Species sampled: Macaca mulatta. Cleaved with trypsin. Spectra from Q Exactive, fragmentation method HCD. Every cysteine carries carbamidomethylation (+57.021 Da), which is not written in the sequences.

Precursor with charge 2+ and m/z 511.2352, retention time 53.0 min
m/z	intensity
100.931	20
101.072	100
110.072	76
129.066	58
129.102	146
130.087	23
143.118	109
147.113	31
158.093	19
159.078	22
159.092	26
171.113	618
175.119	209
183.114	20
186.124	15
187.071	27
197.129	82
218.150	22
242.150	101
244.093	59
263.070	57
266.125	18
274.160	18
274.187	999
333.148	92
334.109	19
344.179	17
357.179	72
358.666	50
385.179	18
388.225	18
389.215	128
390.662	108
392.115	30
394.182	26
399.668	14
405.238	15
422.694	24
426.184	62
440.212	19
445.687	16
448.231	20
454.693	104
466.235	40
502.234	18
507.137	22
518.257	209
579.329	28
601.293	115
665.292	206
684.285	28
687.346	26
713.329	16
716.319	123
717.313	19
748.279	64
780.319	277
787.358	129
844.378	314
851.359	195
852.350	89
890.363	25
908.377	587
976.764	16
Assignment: LGADM(ox)EDVR 99%
PTMs: oxidation on M5; Molecular formula: C40H68N12O17S; Source protein: Apolipoprotein E (APOE, Q28502); Location: 122-130; Organism: Macaca mulatta; Observed mass: 1020.456 Da; Order not fixed by the main ion series: none
Interpreted peaks:
y2: 274.187
b2: 171.113
y8: 908.377
y8-64: 844.378
y6: 780.319
y1: 175.119
y4: 518.257
y5: 665.292
y7: 851.359
y7-64: 787.358
y3: 389.215
y6-64: 716.319
y5-64: 601.293
a2: 143.118
y6^2: 390.662
y8^2: 454.693
b3: 242.150
int(GA-28): 101.072
y5^2: 333.148
b4: 357.179
b7: 748.279
y7^2: 426.184
int(GAD): 244.093
int(GA): 129.066
int(DM(ox)): 263.070
y6-64^2: 358.666
int(DM(ox)E): 392.115
b7-64: 684.285
int(AD): 187.071
y7-64^2: 394.182
y8-18: 890.363
y8-64^2: 422.694
int(AD-28): 159.078
int(DM(ox)ED): 507.137
y1-17: 158.093
b5-64: 440.212
int(ADM(ox)): 334.109
precursor-18^2: 502.234
y8-18^2: 445.687